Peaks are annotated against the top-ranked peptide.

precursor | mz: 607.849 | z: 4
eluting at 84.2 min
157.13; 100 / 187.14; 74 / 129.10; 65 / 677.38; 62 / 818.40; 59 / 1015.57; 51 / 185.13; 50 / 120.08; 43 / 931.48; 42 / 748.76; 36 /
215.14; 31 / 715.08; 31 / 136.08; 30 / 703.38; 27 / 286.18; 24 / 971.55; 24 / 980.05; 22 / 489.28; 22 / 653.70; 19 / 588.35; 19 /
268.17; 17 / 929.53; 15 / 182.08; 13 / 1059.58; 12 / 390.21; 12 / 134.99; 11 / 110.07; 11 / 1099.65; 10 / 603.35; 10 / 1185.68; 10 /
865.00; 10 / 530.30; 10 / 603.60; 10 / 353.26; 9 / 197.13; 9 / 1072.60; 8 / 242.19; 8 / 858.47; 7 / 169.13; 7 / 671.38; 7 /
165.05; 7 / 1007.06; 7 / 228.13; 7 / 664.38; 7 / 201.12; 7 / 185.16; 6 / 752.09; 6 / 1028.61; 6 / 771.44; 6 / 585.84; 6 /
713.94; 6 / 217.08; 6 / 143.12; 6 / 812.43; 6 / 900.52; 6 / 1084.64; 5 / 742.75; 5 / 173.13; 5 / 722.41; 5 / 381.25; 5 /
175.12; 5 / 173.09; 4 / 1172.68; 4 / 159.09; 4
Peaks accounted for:
157.13 → a2
173.09 → internal-AT
173.13 → internal-TV-CO
175.12 → y1
185.13 → b2
187.14 → internal-LT-CO
197.13 → internal-LT-H2O
201.12 → internal-TV
215.14 → internal-LT
242.19 → internal-LK
268.17 → b3-H2O
286.18 → b3
381.25 → b4-H2O
390.21 → y3
489.28 → y4
530.30 → y9²⁺
588.35 → y5
603.35 → parent-H2O⁴⁺
603.60 → parent-NH3⁴⁺
653.70 → y17³⁺
677.38 → y18³⁺
703.38 → y6
715.08 → y19³⁺
748.76 → y20³⁺
752.09 → b21³⁺
818.40 → y7
865.00 → y15²⁺
929.53 → y16²⁺
931.48 → y8
980.05 → y17²⁺
1007.06 → y18-NH3²⁺
1015.57 → y18²⁺
1059.58 → y9
1172.68 → y10
Rank 1: ALTLATETVRSILKIDDVVNTR, 0.99
Formula: C105H186N30O35 | Calculated monoisotopic mass: 2427.3697 Da | Bond coverage: 15 of 21 | From protein: T-complex protein 1 subunit delta (CCT4, P50991) | Protein positions: 518-539 | Species: Homo sapiens | Order not shown by the fragments: A1-L2, T8-I12, N20-T21

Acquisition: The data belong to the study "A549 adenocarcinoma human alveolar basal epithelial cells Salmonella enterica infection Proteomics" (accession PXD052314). Organisms in this study: Escherichia coli and Homo sapiens. The sample: strain: A549; material: cells. No enzymatic digestion preceded the measurement of these peptides. Which instrument and fragmentation? Orbitrap Exploris 480 and HCD.